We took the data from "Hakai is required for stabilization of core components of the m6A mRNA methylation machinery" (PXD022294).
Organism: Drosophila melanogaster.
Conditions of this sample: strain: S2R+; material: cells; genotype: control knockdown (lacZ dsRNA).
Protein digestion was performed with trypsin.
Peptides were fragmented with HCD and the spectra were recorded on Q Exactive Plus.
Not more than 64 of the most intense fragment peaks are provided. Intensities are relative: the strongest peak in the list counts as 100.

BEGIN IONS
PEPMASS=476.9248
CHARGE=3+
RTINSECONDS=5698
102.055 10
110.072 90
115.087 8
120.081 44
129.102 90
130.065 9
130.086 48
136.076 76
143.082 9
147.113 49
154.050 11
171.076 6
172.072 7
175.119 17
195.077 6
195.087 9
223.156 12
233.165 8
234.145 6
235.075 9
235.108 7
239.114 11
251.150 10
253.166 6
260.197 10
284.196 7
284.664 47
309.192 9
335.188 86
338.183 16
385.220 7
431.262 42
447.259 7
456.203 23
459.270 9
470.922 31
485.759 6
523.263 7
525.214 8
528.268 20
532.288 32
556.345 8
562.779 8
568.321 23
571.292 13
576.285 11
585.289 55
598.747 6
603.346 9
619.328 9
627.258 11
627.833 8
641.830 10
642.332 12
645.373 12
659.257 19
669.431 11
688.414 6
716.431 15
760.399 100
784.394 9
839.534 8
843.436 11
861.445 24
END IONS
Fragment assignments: y1 (147.113), y2 (260.197), y4 (431.262), y5 (568.321), y5^2+ (284.664), y6^2+ (335.188), y7 (784.394), b3 (385.220), b4 (532.288), b5 (645.373), b6 (760.399), b7 (861.445), b9^2+ (528.268), b10^2+ (585.289), b11^2+ (641.830), y1-H2O (129.102), y1-NH3 (130.086), b2-NH3 (253.166), b7-H2O (843.436), b10-H2O^2+ (576.285), precursor-H2O^3+ (470.922), int(GN) (172.072), int(HG) (195.087), int(TH) (239.114), imm H (110.072), imm F (120.081), b11^2+ iso1 (642.332)
ID: LRDFLDTHGNLK
How sure: very strong, 99%
Mods: none
Molecular formula: C63H101N19O19
Matched intensity: 68%
Bond coverage: 9 of 11
Measured neutral mass: 1427.753 Da
Stretches of unproven order: L1-D3